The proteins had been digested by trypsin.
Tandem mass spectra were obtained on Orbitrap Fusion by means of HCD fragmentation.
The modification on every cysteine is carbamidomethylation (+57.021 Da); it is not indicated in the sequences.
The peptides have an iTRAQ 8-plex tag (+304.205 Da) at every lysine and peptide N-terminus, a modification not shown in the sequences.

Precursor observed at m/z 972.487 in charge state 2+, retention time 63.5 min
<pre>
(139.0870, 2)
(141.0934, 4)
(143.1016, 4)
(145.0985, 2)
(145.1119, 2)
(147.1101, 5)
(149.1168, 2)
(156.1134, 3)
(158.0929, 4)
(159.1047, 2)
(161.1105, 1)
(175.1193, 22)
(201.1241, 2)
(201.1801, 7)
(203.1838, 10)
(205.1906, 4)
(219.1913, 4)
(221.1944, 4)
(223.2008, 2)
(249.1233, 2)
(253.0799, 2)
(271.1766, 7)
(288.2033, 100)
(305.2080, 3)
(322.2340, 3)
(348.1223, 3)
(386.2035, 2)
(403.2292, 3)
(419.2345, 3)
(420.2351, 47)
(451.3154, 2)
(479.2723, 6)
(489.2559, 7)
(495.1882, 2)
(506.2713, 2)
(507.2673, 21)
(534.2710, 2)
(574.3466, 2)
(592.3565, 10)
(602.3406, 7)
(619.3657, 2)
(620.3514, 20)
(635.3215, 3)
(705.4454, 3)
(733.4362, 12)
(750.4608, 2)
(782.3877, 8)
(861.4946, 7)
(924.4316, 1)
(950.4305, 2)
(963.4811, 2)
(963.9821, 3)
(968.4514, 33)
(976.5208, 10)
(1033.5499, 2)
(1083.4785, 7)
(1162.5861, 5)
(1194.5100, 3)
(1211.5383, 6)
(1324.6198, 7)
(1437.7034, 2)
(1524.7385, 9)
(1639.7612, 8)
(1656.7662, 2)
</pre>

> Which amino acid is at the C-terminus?
Residue: arginine (R).

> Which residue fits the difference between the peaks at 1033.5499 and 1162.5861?
They sit 129.0362 apart, and that matches glutamate (E) (residue mass 129.0426).

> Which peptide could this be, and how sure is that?
DSLLQDGEFTMDLR, 0.99

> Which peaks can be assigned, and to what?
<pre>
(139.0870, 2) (?)
(141.0934, 4) (?)
(143.1016, 4) (?)
(145.0985, 2) (?)
(145.1119, 2) (?)
(147.1101, 5) (?)
(149.1168, 2) (?)
(156.1134, 3) (?)
(158.0929, 4) (y1-NH3)
(159.1047, 2) (?)
(161.1105, 1) (?)
(175.1193, 22) (y1)
(201.1241, 2) (int. SL)
(201.1801, 7) (?)
(203.1838, 10) (?)
(205.1906, 4) (?)
(219.1913, 4) (?)
(221.1944, 4) (?)
(223.2008, 2) (?)
(249.1233, 2) (int. FT)
(253.0799, 2) (?)
(271.1766, 7) (y2-NH3)
(288.2033, 100) (y2)
(305.2080, 3) (?)
(322.2340, 3) (?)
(348.1223, 3) (int. TMD)
(386.2035, 2) (y3-NH3)
(403.2292, 3) (y3)
(419.2345, 3) (?)
(420.2351, 47) (b1)
(451.3154, 2) (?)
(479.2723, 6) (a2)
(489.2559, 7) (b2-H2O)
(495.1882, 2) (int. FTMD)
(506.2713, 2) (?)
(507.2673, 21) (b2)
(534.2710, 2) (y4)
(574.3466, 2) (?)
(592.3565, 10) (a3)
(602.3406, 7) (b3-H2O)
(619.3657, 2) (?)
(620.3514, 20) (b3)
(635.3215, 3) (y5)
(705.4454, 3) (a4)
(733.4362, 12) (b4)
(750.4608, 2) (?)
(782.3877, 8) (y6)
(861.4946, 7) (b5)
(924.4316, 1) (?)
(950.4305, 2) (y8-H2O)
(963.4811, 2) (prec-H2O++)
(963.9821, 3) (prec-NH3++)
(968.4514, 33) (y8)
(976.5208, 10) (b6)
(1033.5499, 2) (b7)
(1083.4785, 7) (y9)
(1162.5861, 5) (b8)
(1194.5100, 3) (y10-NH3)
(1211.5383, 6) (y10)
(1324.6198, 7) (y11)
(1437.7034, 2) (y12)
(1524.7385, 9) (y13)
(1639.7612, 8) (b12-NH3)
(1656.7662, 2) (b12)
</pre>

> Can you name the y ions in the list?
y1, y2, y3, y4, y5, y6, y8, y9, y10, y11, y12 and y13.

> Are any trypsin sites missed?
No missed sites.